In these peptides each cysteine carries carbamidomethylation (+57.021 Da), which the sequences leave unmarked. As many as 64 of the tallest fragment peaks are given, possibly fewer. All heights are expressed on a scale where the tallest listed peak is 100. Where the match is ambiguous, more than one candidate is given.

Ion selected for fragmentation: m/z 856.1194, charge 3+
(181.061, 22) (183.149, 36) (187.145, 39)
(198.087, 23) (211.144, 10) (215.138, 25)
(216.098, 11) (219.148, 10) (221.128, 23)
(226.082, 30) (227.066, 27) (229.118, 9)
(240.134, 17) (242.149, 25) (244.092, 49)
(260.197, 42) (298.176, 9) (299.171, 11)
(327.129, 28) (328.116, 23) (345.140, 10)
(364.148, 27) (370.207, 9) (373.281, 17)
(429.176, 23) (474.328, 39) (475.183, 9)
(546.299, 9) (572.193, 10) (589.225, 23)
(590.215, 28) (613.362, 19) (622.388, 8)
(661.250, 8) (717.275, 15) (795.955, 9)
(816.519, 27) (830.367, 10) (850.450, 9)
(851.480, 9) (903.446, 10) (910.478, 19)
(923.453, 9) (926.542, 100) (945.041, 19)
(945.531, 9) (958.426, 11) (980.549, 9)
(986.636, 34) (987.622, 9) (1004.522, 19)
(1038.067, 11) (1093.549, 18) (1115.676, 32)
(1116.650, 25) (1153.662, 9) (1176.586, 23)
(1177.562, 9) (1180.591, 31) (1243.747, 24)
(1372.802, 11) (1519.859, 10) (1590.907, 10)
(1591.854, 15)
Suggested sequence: QDTFDAGLQAFEKEGIQTITILK, 99%
Mods: none
Monoisotopic mass: 2565.3326 Da
Mass error: +1.5 ppm
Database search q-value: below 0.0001
Protein match: SH3 domain-containing protein (DPMN_194384, A0A9D3XYY4)
Species: Dreissena polymorpha
Assigned peaks: 187.145 is y3^2; 215.138 is internal-TI; 216.098 is a2; 226.082 is b2-H2O; 227.066 is b2-NH3; 242.149 is internal-LQ; 244.092 is b2; 260.197 is y2; 299.171 is internal-GLQ; 327.129 is b3-H2O; 328.116 is b3-NH3; 345.140 is b3; 364.148 is internal-DTF; 370.207 is internal-AGLQ; 373.281 is y3; 474.328 is y4; 475.183 is b4-NH3; 589.225 is b5-H2O; 590.215 is b5-NH3; 622.388 is y11^2; 661.250 is b6-NH3; 717.275 is b7-H2O; 795.955 is y14^2; 816.519 is y7; 830.367 is b8-H2O; 850.450 is parent-NH3^3; 851.480 is y15-NH3^2; 945.041 is y17^2; 958.426 is b9-H2O; 980.549 is y18^2; 986.636 is y9; 1038.067 is y19^2; 1115.676 is y10; 1243.747 is y11; 1372.802 is y12; 1519.859 is y13; 1590.907 is y14

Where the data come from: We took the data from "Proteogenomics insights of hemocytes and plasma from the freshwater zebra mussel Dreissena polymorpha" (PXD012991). The sample analysed here came from Dreissena polymorpha. Digestion of the proteins employed trypsin. The mass spectrometer used for acquisition was Q Exactive.